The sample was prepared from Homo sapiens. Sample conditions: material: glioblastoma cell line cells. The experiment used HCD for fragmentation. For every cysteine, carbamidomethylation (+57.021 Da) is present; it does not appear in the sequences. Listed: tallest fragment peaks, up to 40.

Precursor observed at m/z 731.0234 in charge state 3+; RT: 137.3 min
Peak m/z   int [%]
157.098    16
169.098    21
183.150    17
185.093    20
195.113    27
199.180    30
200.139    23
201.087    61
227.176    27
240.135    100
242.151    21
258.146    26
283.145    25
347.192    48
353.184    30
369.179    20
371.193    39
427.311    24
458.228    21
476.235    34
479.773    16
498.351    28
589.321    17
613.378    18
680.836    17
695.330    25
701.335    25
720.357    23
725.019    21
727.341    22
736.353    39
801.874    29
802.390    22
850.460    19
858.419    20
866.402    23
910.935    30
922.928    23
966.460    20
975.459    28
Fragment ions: 157.098 = int GV; 200.139 = int KA; 201.087 = y2-18; 240.135 = int KE-18; 242.151 = b2; 258.146 = int KE; 347.192 = y3; 353.184 = b3-18; 371.193 = b3; 458.228 = y4-18; 476.235 = y4; 589.321 = y5; 720.357 = y6; 725.019 = p-18^3; 727.341 = b13-18^2; 736.353 = b13^2; 801.874 = b14^2; 858.419 = b15^2; 910.935 = y16^2; 922.928 = b16^2; 966.460 = y17-18^2; 975.459 = y17^2
Possible peptides:
  [Acetyl]-AKEGVEKAEETEQMIEKEA: probable, 90%
Theoretical neutral mass: 2190.0362 Da; Precursor error: +5.6 ppm; Matched intensity: 63%; Backbone bonds with an ion: 6 of 18; Taxon: Homo sapiens; Residues whose order the peaks leave open: A1-K2, G4-Q13, K17-A19